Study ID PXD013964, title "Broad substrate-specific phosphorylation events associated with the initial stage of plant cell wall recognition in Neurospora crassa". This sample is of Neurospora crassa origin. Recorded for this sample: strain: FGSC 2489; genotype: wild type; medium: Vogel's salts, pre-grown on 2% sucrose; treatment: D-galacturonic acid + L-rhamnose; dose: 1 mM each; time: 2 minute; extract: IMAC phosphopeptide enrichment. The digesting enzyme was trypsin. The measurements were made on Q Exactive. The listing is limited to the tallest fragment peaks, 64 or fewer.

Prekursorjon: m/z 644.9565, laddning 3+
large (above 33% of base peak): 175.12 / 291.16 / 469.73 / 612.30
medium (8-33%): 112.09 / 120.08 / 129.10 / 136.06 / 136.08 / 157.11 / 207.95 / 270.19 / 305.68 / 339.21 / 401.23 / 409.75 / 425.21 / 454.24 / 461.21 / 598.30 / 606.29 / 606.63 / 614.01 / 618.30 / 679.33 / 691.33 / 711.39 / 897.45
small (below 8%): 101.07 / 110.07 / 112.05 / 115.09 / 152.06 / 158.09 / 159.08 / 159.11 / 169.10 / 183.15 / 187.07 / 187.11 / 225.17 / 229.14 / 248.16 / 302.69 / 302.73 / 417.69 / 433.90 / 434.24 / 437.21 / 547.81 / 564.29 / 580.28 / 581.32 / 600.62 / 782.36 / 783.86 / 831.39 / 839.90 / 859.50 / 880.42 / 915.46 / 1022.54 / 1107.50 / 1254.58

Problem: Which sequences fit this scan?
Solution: RLS[Phospho]DGSIADNQDYSRR, 99%

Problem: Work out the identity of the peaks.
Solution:
mz,ion
612.30,precursor-H3PO4^3
469.73,y7^2
291.16,y4^2
175.12,y1
454.24,b4-H3PO4
691.33,y12^2
112.09,R-NH3 immonium
897.45,b9-H3PO4
598.30,b6-H3PO4
461.21,y7-NH3^2
136.08,Y immonium
270.19,b2
157.11,y1-H2O
339.21,b3-H3PO4
401.23,y3-NH3
711.39,b7-H3PO4
564.29,y4-NH3
839.90,y15-H3PO4^2
159.08,internal-AD-CO
101.07,Q immonium
581.32,y4
158.09,y1-NH3
187.07,internal-AD
1254.58,b12-H3PO4

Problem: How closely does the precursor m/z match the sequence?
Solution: A theoretical m/z of 644.9568 puts the error at -0.5 ppm.

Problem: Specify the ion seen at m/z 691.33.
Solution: m/z 691.33 is identified as y12^2, representing the last 12 residues (GSIADNQDYSRR), charge 2+.

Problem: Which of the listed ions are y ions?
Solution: y1, y4, y7 and y12.